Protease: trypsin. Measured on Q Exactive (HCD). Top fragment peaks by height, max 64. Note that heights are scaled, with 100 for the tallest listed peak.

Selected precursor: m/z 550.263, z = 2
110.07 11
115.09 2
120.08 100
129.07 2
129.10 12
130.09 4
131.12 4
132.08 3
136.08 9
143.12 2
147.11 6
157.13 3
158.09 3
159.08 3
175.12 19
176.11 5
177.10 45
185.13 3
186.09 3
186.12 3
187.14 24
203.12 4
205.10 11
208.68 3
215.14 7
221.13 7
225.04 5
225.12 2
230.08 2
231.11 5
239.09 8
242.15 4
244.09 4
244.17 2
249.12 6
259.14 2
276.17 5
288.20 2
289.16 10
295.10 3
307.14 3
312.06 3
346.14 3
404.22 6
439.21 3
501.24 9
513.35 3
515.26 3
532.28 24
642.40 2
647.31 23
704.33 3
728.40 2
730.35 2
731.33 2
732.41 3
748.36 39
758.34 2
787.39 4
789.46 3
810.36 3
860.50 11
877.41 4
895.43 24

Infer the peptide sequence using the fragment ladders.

Precursor m/z 550.263, charge 2+, neutral mass 1098.511 Da.

y fragments, read from the C-terminus, starting with one water and one proton (19.018):
y1 175.12: +156.10 = R
y2 276.17: +101.05 = T
y3 404.22: +128.05 = Q
y4 532.28: +128.06 = Q
y5 647.31: +115.03 = D
y6 748.36: +101.05 = T
y7 895.43: +147.07 = F
Mass difference, last y ion to MH+: 204.09 = a gap, perhaps F + G

Combined: (204.09 Da)FTDQQTR. These steps give only the mass of each gap.

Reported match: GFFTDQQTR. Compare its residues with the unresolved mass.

GF weighs 204.090, for the gap of 204.09.
The peptide's calculated mass is 1098.509 Da.

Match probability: 0.99
Fragment ions:
  120.08 F immonium
  158.09 y1-NH3
  175.12 y1
  177.10 a2
  205.10 b2
  221.13 internal FT-CO
  231.11 internal FT-H2O
  244.09 internal DQ
  249.12 internal FT
  259.14 y2-NH3
  276.17 y2
  404.22 y3
  439.21 y7-H2O++
  515.26 y4-NH3
  532.28 y4
  647.31 y5
  730.35 y6-H2O
  731.33 y6-NH3
  748.36 y6
  877.41 y7-H2O
  895.43 y7